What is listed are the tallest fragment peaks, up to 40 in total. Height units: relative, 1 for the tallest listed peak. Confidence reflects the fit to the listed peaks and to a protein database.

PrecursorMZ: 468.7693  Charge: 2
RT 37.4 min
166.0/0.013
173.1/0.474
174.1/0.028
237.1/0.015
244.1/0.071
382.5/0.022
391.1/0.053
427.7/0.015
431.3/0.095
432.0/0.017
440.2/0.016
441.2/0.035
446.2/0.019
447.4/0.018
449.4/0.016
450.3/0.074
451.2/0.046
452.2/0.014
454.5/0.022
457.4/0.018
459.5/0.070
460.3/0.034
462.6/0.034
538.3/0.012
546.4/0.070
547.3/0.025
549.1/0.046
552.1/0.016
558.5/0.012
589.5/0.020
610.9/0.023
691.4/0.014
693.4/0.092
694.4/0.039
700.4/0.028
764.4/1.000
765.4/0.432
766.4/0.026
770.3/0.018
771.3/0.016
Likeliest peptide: VHPLVFAPG
How sure: 0.99
Other contenders: none
Molecular formula: C46H69N11O10; Explained intensity: 77%; Cleavages seen: 5 of 8; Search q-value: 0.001; Order not shown by the fragments: V1-H2, P3-V5
Identified fragments:
y2	173.1
y3	244.1
y4	391.1
b8^2+	431.3
b5	546.4
b5 isotope	547.3
b6	693.4
b6 isotope	694.4
y7	700.4
b7	764.4
b7 isotope	765.4

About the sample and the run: Conditions of this sample: run type: standard; material: synthetic tryptic peptide pool. Fragmentation by CID; spectra measured on Orbitrap Fusion ETD. Fragments were measured at unit resolution, so match them within 0.5 m/z. Material: synthetic peptides.